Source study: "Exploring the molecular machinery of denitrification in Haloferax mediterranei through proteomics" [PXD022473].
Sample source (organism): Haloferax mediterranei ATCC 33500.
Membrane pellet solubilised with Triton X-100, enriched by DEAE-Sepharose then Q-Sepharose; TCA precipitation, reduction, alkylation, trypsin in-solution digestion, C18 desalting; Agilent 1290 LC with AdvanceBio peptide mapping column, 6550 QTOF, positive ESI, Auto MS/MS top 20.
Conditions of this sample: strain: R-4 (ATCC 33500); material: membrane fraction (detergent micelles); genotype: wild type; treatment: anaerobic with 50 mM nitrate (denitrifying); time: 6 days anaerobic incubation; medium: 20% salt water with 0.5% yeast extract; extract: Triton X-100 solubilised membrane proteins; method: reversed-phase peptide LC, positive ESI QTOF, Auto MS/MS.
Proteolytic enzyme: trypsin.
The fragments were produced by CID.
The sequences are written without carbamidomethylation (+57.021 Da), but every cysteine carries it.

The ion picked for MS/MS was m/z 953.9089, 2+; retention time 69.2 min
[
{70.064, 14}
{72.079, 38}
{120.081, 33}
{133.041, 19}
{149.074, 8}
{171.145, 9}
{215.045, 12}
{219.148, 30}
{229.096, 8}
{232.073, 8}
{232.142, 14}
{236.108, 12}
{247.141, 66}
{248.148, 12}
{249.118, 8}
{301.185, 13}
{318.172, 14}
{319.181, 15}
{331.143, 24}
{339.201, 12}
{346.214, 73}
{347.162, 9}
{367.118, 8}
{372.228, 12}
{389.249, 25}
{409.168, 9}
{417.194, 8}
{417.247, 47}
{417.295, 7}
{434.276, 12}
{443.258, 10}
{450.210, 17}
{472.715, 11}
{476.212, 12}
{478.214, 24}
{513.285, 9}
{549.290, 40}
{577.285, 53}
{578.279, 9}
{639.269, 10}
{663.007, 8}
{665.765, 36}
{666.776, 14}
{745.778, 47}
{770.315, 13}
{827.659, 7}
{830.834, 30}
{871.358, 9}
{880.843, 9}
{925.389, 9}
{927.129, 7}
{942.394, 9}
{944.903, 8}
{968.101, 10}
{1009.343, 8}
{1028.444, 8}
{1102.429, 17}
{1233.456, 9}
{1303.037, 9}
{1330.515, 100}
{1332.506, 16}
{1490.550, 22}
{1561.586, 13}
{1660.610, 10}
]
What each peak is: y2 +GR at 232.142 | y3 +D at 347.162 | y4 +E at 476.212 | y5 +Y at 639.269 | y6 +M at 770.315 | y7 +T at 871.358 | y8 +A at 942.394 | y9 +C at 1102.429 | y10 +M at 1233.456 | y11 +P at 1330.515 | y11++ at 665.765 | y12 +C at 1490.550 | y12++ at 745.778 | y13 +A at 1561.586 | y14++ +V at 830.834 | b2 +FV at 247.141 | b3 +V at 346.214 | b4 +A at 417.247 | b5 +C at 577.285 | y8-NH3 at 925.389 | a2 at 219.148 | prec-H2O++ at 944.903 | internal AC at 232.073 | internal VAC at 331.143 | immonium P at 70.064 | immonium V at 72.079 | immonium F at 120.081 | immonium C(cam) at 133.041
Interpretation: FVVACPMCATMYEDGR, probability 99%
Chemical formula: C80H123N21O25S4
Calculated monoisotopic mass: 1905.7882 Da
Precursor error: +7.9 ppm
Backbone bonds with an ion: 13 of 15
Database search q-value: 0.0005
Protein: 4Fe-4S dicluster domain-containing protein (hdrD, I3R150)
Residues: 650-665
Species: Haloferax mediterranei
Measured neutral mass: 1905.803 Da